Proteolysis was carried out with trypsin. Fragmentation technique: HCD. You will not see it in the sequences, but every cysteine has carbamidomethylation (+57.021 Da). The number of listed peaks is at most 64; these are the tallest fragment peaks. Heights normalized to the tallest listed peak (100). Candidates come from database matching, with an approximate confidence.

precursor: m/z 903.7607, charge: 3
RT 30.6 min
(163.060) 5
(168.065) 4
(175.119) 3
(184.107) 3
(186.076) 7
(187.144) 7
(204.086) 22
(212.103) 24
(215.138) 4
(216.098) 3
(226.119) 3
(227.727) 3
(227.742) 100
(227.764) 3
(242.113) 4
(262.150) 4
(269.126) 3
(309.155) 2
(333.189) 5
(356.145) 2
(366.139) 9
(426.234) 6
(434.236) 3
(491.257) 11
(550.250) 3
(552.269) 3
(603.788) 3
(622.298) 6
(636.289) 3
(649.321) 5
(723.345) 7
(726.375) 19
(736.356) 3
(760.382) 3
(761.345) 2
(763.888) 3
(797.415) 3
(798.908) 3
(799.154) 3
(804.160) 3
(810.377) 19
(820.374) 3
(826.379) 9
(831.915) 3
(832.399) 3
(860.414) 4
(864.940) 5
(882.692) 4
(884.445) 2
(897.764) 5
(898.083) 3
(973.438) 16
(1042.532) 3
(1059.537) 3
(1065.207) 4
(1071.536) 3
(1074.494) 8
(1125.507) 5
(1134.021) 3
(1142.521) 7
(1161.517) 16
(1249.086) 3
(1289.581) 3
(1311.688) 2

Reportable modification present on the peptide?
No, none.

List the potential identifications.
TLPNPPPEEVSTGTQSTYSTMGTASR
Chance of being right: 0.99

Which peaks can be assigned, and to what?
mz,ion
175.119,y1
187.144,a2
215.138,b2
262.150,y2
309.155,internal PNP
333.189,y3
356.145,internal PEE
426.234,b4
434.236,y4
491.257,y5
550.250,internal PPPEE
552.269,internal PPEEV
622.298,y6
636.289,y12-H2O^2
649.321,internal PPPEEV
723.345,y7
810.377,y8
897.764,precursor-H2O^3
898.083,precursor-NH3^3
973.438,y9
1074.494,y10
1134.021,y22-NH3^2
1142.521,y22^2
1161.517,y11
1289.581,y12

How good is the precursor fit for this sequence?
Expected m/z 903.7606; deviation +0.1 ppm.

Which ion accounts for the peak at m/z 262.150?
m/z 262.150, ion y2, the last 2 residues (SR), charge 1+.